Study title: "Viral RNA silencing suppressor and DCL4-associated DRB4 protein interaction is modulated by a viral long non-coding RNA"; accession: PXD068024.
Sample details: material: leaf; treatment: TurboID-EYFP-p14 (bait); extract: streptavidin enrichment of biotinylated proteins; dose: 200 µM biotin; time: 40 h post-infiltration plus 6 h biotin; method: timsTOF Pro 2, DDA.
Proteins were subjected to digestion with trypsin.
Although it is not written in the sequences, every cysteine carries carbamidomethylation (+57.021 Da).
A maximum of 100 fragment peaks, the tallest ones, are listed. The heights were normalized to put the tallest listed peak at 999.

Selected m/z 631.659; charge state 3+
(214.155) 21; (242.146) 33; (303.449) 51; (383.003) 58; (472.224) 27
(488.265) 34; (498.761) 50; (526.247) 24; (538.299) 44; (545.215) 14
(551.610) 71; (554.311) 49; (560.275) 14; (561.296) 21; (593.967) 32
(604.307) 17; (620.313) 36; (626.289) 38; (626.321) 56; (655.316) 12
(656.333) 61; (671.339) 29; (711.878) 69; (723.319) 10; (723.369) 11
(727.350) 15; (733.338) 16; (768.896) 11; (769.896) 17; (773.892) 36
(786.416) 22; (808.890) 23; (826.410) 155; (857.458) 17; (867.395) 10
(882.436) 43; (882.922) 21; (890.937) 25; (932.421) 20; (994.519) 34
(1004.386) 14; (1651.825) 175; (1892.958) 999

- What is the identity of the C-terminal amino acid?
  Arginine, R.

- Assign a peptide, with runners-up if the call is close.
  LQDNLSDLHAQVAANQR
P(correct): 99%

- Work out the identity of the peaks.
  y4 at 488.265 | y7 at 786.416 | y8 at 857.458 | y9 at 994.519 | y10²⁺ at 554.311 | y13²⁺ at 711.878 | y14²⁺ at 768.896 | y15 at 1651.825 | y15²⁺ at 826.410 | y16³⁺ at 593.967 | b2 at 242.146 | b6 at 671.339 | b8-NH3 at 882.436 | a2 at 214.155 | precursor at 1892.958